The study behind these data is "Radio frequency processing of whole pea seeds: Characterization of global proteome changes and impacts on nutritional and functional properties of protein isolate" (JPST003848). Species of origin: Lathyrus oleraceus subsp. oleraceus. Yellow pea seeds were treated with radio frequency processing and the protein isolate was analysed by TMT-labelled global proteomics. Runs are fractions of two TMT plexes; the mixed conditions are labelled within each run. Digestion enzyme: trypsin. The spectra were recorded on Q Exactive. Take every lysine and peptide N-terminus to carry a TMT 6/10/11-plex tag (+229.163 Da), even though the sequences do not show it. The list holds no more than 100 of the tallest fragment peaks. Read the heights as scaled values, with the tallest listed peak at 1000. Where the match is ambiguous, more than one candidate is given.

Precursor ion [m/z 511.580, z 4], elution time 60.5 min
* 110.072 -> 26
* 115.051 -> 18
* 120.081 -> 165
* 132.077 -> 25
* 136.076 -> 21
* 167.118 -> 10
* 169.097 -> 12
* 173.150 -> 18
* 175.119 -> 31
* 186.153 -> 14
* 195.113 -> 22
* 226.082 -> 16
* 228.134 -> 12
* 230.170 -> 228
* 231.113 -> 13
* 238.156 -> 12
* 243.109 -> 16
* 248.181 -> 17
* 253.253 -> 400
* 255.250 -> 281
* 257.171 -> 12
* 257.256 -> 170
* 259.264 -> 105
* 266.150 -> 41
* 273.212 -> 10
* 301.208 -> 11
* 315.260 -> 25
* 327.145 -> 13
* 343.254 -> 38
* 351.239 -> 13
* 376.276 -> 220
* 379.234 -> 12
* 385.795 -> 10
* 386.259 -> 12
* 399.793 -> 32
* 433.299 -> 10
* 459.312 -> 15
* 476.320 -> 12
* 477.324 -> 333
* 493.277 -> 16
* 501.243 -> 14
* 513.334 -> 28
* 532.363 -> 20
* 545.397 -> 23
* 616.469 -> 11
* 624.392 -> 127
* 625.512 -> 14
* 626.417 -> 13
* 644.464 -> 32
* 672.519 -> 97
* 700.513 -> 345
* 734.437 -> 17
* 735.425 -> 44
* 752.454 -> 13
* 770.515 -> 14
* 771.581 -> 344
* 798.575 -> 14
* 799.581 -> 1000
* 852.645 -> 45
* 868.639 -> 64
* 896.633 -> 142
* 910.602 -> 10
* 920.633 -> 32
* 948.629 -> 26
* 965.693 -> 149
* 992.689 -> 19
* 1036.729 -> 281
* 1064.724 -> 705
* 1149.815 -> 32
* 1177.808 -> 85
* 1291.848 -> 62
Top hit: LKVPPALNQFTK, confident, 99%
Modifications: only the fixed ones; Elemental formula: C88[13C]12H166N19[15N]3O22; Theoretical neutral mass: 2042.2861 Da; Observed mass: 2042.291 Da
Peaks accounted for: 120.081 (immonium F), 167.118 (int. PP-CO), 169.097 (int. PA), 195.113 (int. PP), 228.134 (int. LN), 230.170 (tag ion), 243.109 (int. NQ), 266.150 (int. PPA), 315.260 (a1), 343.254 (b1), 376.276 (y1), 379.234 (int. PPAL), 459.312 (y2-H2O), 477.324 (y2), 493.277 (int. PPALN), 624.392 (y3), 672.519 (a2), 700.513 (b2), 734.437 (y4-H2O), 735.425 (y4-NH3), 752.454 (y4), 771.581 (a3), 799.581 (b3), 868.639 (a4), 896.633 (b4), 1036.729 (a6), 1064.724 (b6), 1149.815 (a7), 1177.808 (b7), 1291.848 (b8)